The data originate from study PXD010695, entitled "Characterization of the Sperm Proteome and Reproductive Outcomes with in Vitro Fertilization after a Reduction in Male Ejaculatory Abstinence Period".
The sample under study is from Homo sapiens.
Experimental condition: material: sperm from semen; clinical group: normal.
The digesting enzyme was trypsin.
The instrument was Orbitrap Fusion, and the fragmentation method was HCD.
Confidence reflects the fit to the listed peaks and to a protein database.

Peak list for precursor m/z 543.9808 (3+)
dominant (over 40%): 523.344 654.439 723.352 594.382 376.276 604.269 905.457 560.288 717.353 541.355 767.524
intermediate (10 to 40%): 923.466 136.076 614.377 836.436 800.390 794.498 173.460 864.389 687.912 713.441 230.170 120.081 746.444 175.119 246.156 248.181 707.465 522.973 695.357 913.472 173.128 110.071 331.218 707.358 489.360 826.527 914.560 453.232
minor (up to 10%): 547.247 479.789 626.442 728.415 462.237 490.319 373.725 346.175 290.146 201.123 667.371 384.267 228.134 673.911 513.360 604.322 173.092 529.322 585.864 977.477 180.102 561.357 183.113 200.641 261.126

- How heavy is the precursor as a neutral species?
  1628.921 Da, calculated as (m/z − 1.00728) × 3.

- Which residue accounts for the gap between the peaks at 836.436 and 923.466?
  The separation is 87.030, consistent with serine (S) at residue mass 87.032.

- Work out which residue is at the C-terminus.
  Residue: lysine (K).

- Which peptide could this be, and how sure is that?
  (tmt)-GSGEYLSLAFK(tmt), 99%

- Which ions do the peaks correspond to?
  120.081 → imm F
136.076 → imm Y
173.128 → LS-28 internal
183.113 → LS-18 internal
201.123 → LS internal
230.170 → whole tag
376.276 → y1
523.344 → y2
560.288 → b4
594.382 → y3
695.357 → a5
707.465 → y4
723.352 → b5
794.498 → y5
836.436 → b6
905.457 → b7-18
923.466 → b7
Further peaks fit a co-eluting peptide: (tmt)-TPLLLM(ox)LGQEDR [z=3] - y1 175.119, y2 290.146, b3 541.355, y4 547.247, y5 604.269, b4 654.439, y6 717.353, b5 767.524, y7 864.389, b6 914.560, y8 977.477